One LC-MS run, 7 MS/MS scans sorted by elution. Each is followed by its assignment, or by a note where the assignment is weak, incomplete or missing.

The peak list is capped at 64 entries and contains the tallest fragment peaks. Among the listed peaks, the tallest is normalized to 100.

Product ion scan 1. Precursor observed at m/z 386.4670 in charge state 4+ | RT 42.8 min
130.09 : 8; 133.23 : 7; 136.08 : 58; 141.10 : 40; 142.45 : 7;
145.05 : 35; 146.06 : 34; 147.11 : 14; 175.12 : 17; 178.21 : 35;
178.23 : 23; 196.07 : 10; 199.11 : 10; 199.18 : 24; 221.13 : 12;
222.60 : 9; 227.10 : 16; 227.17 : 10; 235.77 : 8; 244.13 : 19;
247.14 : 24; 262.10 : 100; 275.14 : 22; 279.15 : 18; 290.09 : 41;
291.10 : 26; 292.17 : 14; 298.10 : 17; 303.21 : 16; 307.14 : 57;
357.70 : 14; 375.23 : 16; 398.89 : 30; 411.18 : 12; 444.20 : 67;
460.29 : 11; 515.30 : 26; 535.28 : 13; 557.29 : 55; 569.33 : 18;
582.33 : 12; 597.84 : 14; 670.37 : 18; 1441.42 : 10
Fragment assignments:
y_1 +K 147.11
y_2 +C(cam) 307.14
y_3 +H 444.20
y_3(2+) 222.60
y_4 +I 557.29
y_4(2+) 279.15
y_5 +I 670.37
y_9(2+) 569.33
y_1-NH3 130.09
internal-IHC(cam) 411.18
imm. Y 136.08
Leading candidate: K(gg)YPEKLIIHC(cam)K
ID confidence: 50%
Alternatives: KYPEK(gg)LIIHC(cam)K [50%]
Source protein: Myotubularin-related protein 12 (MTMR12, Q9C0I1)

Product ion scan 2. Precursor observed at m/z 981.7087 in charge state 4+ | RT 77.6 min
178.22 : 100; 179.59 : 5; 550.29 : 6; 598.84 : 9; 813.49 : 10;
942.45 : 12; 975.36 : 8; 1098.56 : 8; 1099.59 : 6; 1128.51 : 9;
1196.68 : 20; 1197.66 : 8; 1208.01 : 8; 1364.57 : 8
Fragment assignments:
y_8 813.49
y_12 1196.68
y_12(2+) 598.84
b_20(2+) 1208.01
b_23(2+) +PSE 1364.57
Leading candidate: AAHEALGQFC(cam)C(cam)ALHK(gg)AC(cam)QSC(cam)PSEPNTAALQAALAR
ID confidence: 60%
Alternatives: none

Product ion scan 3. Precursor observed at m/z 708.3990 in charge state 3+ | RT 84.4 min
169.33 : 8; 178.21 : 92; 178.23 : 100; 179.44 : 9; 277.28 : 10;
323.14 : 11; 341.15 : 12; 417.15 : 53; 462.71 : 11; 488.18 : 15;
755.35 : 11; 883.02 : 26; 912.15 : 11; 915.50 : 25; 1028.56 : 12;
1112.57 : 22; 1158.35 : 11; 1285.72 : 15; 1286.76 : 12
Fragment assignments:
y_7 915.50
y_11 1285.72
y_16(2+) 883.02
b_3-H2O 341.15
Leading candidate: ETQPGLLVASVLGLQK(gg)NNK
ID confidence: 45%
Alternatives: ETQPGLLVASVLGLQKNNK(gg) [15%]

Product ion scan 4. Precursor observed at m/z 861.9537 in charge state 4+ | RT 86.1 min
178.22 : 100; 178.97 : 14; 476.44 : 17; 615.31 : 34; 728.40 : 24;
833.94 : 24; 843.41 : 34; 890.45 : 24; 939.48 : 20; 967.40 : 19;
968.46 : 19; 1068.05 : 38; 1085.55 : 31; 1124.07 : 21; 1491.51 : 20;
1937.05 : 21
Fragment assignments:
y_5 615.31
y_6 +L 728.40
y_7 +D 843.41
y_8 +K(gg) 1085.55
b_18(2+) 939.48
b_21(2+) +QQL 1124.07
Leading candidate: IANC(cam)IVHSTDKGPNSALVQQLIK(gg)DLPDEVR
ID confidence: 60%
Alternatives: none

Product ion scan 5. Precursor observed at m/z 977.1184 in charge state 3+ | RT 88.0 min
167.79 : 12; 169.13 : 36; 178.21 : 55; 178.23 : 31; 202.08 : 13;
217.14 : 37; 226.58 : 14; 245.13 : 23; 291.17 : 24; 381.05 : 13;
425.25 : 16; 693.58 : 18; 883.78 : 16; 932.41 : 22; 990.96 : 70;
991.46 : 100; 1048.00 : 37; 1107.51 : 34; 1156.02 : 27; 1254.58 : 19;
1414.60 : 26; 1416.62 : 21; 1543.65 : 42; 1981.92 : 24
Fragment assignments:
y_3 +SGK 291.17
y_9 1107.51
y_10 +F 1254.58
y_11 +C(cam) 1414.60
y_12 +E 1543.65
y_16(2+) 990.96
b_2 +LM 245.13
b_9-NH3 932.41
a_2 217.14
y_16(2+) isotope 991.46
Leading candidate: LMSSNSTDLPLNIEC(cam)FMNDK(gg)DVSGK
ID confidence: 90%
Alternatives: none
Molecular formula: C121H197N33O45S3
Source protein: Heat shock protein 105 kDa (HSPH1, Q92598)

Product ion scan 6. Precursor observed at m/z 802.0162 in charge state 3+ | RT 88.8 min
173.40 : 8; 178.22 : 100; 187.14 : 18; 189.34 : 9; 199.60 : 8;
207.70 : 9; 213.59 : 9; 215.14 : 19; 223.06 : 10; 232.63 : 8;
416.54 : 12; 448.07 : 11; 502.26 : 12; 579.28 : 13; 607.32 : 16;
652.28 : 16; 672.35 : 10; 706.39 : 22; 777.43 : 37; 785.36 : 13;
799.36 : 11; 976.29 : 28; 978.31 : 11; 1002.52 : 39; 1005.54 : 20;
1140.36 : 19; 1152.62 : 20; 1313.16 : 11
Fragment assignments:
y_4 607.32
y_5 +V 706.39
y_6 +A 777.43
y_8 +DI 1005.54
y_9 +F 1152.62
b_7 976.29
Leading candidate: TM(ox)C(cam)EC(cam)YDYLFDIAVSMK(gg)K
ID confidence: 80%
Alternatives: TM(ox)C(cam)EC(cam)YDYLFDIAVSMKK(gg) [10%]
Source protein: Methylthioribulose-1-phosphate dehydratase (APIP, Q96GX9)

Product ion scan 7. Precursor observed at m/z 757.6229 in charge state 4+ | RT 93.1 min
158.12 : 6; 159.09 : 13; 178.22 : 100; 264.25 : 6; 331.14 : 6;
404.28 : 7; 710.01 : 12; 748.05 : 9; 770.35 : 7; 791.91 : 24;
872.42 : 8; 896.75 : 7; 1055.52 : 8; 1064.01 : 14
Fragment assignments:
y_13(2+) 791.91
y_17(2+) 1064.01
b_3 +SGW 331.14
y_17-NH3(2+) 1055.52
b_7-H2O 770.35
imm. W 159.09
Leading candidate: SGWLTGWLPTWC(cam)PTSISHLK(gg)EAEEK
ID confidence: 55%
Alternatives: none

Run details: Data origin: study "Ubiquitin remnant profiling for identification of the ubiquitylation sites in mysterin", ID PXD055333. Species sampled: Homo sapiens. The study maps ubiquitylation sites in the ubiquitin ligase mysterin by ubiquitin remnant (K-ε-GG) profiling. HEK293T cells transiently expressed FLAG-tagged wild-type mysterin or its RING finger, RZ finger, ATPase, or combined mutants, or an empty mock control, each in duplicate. Conditions of this sample: strain: HEK293T; material: cells; extract: K-ε-GG ubiquitin remnant peptide enrichment. The peptides come from proteins digested with trypsin. Instrument: Orbitrap Fusion Lumos (fragmentation by HCD).